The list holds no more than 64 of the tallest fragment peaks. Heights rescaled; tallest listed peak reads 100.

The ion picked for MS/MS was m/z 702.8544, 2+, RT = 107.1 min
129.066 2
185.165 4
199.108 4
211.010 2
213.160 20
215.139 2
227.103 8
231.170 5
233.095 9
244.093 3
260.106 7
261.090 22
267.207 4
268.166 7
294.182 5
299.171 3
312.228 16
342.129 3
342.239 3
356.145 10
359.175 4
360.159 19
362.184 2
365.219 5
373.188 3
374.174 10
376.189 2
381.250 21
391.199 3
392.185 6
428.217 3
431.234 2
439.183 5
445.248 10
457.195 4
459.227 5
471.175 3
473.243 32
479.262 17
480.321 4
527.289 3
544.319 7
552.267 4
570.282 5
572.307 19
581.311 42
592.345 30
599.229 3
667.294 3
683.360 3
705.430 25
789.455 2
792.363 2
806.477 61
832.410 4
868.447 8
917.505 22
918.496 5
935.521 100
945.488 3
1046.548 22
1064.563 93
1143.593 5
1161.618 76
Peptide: GADPEETILNAFK
Estimated confidence: 0.99
Could also be: none found
Formula: C62H97N15O22
Calculated monoisotopic mass: 1403.6933 Da
Matched intensity: 68%
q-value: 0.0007
Taxon: Homo sapiens
Precursor neutral mass: 1403.694 Da
Annotated peaks:
129.066 2 b(2)
185.165 4 none
199.108 4 int PE-CO
211.010 2 none
213.160 20 none
215.139 2 int TI
227.103 8 int PE
231.170 5 none
233.095 9 none
244.093 3 b(3)
260.106 7 none
261.090 22 none
267.207 4 none
268.166 7 none
294.182 5 y(2)
299.171 3 int LNA
312.228 16 none
342.129 3 int DPE
342.239 3 none
356.145 10 int PEE
359.175 4 none
360.159 19 none
362.184 2 none
365.219 5 y(3)
373.188 3 none
374.174 10 none
376.189 2 none
381.250 21 none
391.199 3 none
392.185 6 none
428.217 3 none
431.234 2 none
439.183 5 none
445.248 10 none
457.195 4 int PEET
459.227 5 none
471.175 3 int DPEE
473.243 32 none
479.262 17 y(4)
480.321 4 none
527.289 3 none
544.319 7 none
552.267 4 none
570.282 5 int PEETI
572.307 19 y(10)-H2O^2+
581.311 42 y(10)^2+
592.345 30 y(5)
599.229 3 b(6)
667.294 3 none
683.360 3 int PEETIL
705.430 25 y(6)
789.455 2 y(7)-NH3
792.363 2 none
806.477 61 y(7)
832.410 4 none
868.447 8 none
917.505 22 y(8)-H2O
918.496 5 y(8)-NH3
935.521 100 y(8)
945.488 3 none
1046.548 22 y(9)-H2O
1064.563 93 y(9)
1143.593 5 none
1161.618 76 y(10)

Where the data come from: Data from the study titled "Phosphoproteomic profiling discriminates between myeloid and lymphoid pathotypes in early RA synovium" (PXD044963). Sample organism: Homo sapiens. Experimental condition: material: synovial tissue biopsy; clinical group: rheumatoid arthritis, lymphoid pathotype; treatment: none (treatment-naive); extract: total proteome. Proteolysis was carried out with trypsin. Data acquired on Q Exactive.